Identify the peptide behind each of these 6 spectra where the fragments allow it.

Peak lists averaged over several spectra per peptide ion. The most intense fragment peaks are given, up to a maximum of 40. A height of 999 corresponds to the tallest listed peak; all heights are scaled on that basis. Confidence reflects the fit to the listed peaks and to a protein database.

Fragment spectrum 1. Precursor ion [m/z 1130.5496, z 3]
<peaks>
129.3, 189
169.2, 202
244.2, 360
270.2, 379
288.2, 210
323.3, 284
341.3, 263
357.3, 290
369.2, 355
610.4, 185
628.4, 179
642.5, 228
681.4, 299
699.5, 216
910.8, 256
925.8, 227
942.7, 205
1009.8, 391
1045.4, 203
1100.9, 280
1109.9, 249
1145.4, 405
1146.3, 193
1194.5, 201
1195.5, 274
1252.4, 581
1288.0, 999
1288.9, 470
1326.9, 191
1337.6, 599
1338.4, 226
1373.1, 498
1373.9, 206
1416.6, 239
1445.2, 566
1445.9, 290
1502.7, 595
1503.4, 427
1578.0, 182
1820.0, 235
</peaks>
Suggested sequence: EGTVDGSAVADVAEAVVHQEVSTEHDDALTLPK
Conf.: 99%
Peak identities:
m/z 129.3: y1-H2O
m/z 169.2: b2-H2O
m/z 244.2: y2
m/z 270.2: b3-H2O
m/z 288.2: b3
m/z 357.3: y3
m/z 369.2: b4-H2O
m/z 628.4: b7-H2O
m/z 642.5: y6
m/z 699.5: b8-H2O
m/z 910.8: y16^2
m/z 1009.8: y18^2 or y9
m/z 1045.4: y19^2
m/z 1100.9: y20-H2O^2
m/z 1109.9: y20^2
m/z 1145.4: y21^2
m/z 1194.5: y22^2
m/z 1252.4: y23^2
m/z 1288.0: y24^2
m/z 1326.9: y12
m/z 1337.6: y25^2
m/z 1373.1: y26^2
m/z 1416.6: y27^2
m/z 1445.2: y28^2
m/z 1502.7: y29^2
m/z 1820.0: y16

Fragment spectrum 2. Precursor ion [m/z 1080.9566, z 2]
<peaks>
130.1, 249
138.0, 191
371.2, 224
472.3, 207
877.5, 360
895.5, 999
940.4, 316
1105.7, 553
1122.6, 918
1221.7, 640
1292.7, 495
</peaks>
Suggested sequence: DADSDSYDAVQVELGC(+57.02)TMGK
Conf.: 60%
Peak identities:
m/z 130.1: y1-NH3
m/z 371.2: b4-H2O
m/z 877.5: y8-H2O
m/z 895.5: y8
m/z 940.4: b9
m/z 1122.6: y10
m/z 1221.7: y11
m/z 1292.7: y12

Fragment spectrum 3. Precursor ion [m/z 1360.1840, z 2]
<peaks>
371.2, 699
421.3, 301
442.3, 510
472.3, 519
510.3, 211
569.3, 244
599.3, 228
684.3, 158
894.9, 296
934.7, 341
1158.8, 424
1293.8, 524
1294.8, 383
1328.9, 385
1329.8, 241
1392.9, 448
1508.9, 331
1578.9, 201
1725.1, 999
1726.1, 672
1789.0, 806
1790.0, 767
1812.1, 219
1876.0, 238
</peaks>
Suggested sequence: EAAVEAVSSSPLADVAAM(+15.99)AGAAIAEVFR
Conf.: 90%
Peak identities:
m/z 371.2: b4
m/z 421.3: y3
m/z 472.3: a5
m/z 894.9: y18^2
m/z 1293.8: y13
m/z 1294.8: y13 M+1
m/z 1392.9: y14
m/z 1578.9: y16
m/z 1789.0: y18
m/z 1790.0: y18 M+1
m/z 1876.0: y19

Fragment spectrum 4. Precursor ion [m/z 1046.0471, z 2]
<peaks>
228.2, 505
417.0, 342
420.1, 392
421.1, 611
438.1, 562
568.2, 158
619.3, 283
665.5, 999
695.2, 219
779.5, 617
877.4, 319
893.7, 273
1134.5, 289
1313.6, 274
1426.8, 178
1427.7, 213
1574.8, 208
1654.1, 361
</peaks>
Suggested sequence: ASFLVTNSHQEVLNLQYK
Conf.: 90%
Peak identities:
m/z 420.1: y3-H2O
m/z 421.1: y3-NH3
m/z 438.1: y3
m/z 568.2: y9^2
m/z 619.3: b6
m/z 665.5: y5
m/z 877.4: y7
m/z 893.7: y15^2
m/z 1134.5: y9
m/z 1313.6: b12
m/z 1426.8: b13
m/z 1654.1: b15

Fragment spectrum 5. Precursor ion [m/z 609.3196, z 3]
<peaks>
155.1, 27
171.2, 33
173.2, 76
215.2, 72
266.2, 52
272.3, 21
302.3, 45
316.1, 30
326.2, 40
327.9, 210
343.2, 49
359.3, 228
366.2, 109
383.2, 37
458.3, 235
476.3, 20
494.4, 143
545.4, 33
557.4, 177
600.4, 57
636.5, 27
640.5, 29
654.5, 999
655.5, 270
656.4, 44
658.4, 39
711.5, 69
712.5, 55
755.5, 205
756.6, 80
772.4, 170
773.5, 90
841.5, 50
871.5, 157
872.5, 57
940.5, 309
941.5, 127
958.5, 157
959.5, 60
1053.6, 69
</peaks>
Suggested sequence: DLHQYDVSITPVVPSR
Conf.: 99%
Peak identities:
m/z 327.9: y6^2
m/z 359.3: y3
m/z 366.2: b3
m/z 458.3: y4
m/z 476.3: b4-H2O
m/z 494.4: b4
m/z 557.4: y5
m/z 636.5: y6-H2O
m/z 654.5: y6
m/z 655.5: y6 M+1
m/z 755.5: y7
m/z 756.6: y7 M+1
m/z 772.4: b6
m/z 773.5: b6 M+1
m/z 871.5: b7
m/z 872.5: b7 M+1
m/z 940.5: b8-H2O
m/z 941.5: b8-H2O M+1
m/z 958.5: b8
m/z 959.5: b8 M+1
m/z 1053.6: b9-H2O

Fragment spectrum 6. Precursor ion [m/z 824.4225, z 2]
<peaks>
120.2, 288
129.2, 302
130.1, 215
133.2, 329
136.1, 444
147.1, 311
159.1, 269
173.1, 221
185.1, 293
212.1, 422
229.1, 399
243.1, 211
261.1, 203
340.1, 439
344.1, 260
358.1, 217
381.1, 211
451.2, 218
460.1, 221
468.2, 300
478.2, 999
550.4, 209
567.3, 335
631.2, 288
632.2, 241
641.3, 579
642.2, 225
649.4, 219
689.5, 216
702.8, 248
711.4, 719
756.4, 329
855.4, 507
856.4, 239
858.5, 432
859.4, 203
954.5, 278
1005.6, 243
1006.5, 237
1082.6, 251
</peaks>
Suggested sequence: (+42.01)-ALPNQQVVDYPSFK
Conf.: 99%
Peak identities:
m/z 120.2: imm F
m/z 129.2: y1-H2O
m/z 136.1: imm Y
m/z 147.1: y1
m/z 381.1: y3
m/z 460.1: y4-H2O
m/z 478.2: y4
m/z 641.3: y5
m/z 642.2: y5 M+1
m/z 711.4: y12^2
m/z 756.4: y6
m/z 855.4: y7
m/z 856.4: y7 M+1
m/z 954.5: y8
m/z 1082.6: y9

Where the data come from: Sample from Zea mays. Tandem mass spectra were obtained by HCD. Fragment tolerance: 0.5 m/z.